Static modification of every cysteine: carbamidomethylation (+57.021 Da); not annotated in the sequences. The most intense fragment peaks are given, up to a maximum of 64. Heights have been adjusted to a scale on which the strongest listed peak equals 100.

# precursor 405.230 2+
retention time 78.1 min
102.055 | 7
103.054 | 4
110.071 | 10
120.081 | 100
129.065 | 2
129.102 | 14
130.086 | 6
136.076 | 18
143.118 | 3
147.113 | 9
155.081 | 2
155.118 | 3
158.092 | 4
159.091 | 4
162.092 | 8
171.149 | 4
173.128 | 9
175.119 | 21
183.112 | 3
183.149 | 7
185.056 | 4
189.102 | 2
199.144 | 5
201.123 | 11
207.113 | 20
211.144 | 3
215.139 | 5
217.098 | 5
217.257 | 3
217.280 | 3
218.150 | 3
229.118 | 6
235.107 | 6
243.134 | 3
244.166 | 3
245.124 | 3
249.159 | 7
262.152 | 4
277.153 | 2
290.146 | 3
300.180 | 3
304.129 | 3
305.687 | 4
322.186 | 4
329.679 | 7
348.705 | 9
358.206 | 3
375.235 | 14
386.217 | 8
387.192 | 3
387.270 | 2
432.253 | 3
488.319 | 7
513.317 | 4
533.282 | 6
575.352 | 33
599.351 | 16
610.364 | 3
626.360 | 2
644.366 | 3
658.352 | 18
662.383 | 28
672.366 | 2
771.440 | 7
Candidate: FSSILSR
Assignment confidence: 0.98
Alternatives: none
Mods: none; Elemental formula: C36H60N10O11; Calculated monoisotopic mass: 808.4443 Da; Explained intensity: 51%; Cleavages seen: 6 of 6; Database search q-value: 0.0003; Order taken from the database: none
Assigned peaks:
ion	m/z
immonium F	120.081
y1-NH3	158.092
internal-SI-CO	173.128
y1	175.119
internal-SI-H2O	183.112
internal-SI	201.123
a2	207.113
b2-H2O	217.098
b2	235.107
y2-NH3	245.124
y2	262.152
b3-H2O	304.129
y3-NH3	358.206
y3	375.235
y4	488.319
y5	575.352
y6	662.383

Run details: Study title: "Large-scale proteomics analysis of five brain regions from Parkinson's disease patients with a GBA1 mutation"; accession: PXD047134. Material from Homo sapiens was analysed. Conditions of this sample: material: brain tissue; clinical group: idiopathic Parkinson's disease. Digestion enzyme: trypsin. Data were collected with HCD fragmentation on Q Exactive HF.